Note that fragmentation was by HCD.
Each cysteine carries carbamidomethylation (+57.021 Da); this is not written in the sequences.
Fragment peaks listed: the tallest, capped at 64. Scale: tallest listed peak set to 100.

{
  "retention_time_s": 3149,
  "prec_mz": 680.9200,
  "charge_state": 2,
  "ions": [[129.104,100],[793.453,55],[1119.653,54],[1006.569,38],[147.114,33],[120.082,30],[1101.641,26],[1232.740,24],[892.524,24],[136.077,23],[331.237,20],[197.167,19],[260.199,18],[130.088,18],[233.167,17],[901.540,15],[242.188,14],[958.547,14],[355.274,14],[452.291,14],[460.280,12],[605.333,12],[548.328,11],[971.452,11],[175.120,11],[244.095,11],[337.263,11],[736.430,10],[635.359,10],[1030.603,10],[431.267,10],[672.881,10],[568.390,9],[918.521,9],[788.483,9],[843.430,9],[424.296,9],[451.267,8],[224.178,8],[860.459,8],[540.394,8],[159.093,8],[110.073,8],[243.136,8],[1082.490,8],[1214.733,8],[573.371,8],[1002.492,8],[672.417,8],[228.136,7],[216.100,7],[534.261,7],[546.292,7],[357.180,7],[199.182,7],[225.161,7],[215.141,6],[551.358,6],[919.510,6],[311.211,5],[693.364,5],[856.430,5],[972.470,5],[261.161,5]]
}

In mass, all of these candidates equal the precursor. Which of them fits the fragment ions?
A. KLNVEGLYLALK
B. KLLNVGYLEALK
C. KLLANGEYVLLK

Option: B; peptide: KLLNVGYLEALK. A count of matched b and y ions gives 9 for A, 17 for B and 9 for C.

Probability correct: 99%
Labelled peaks: 129.104 y1-H2O; 130.088 y1-NH3; 136.077 imm(Y); 147.114 y1; 215.141 internal LE-CO; 224.178 b2-H2O; 225.161 b2-NH3; 228.136 internal LN; 242.188 b2; 243.136 internal LE; 260.199 y2; 331.237 y3; 337.263 b3-H2O; 355.274 b3; 452.291 b4-NH3; 460.280 y4; 540.394 a5; 551.358 b5-NH3; 568.390 b5; 573.371 y5; 736.430 y6; 788.483 b7; 793.453 y7; 892.524 y8; 1006.569 y9; 1030.603 b9; 1101.641 b10; 1119.653 y10; 1214.733 b11; 1232.740 y11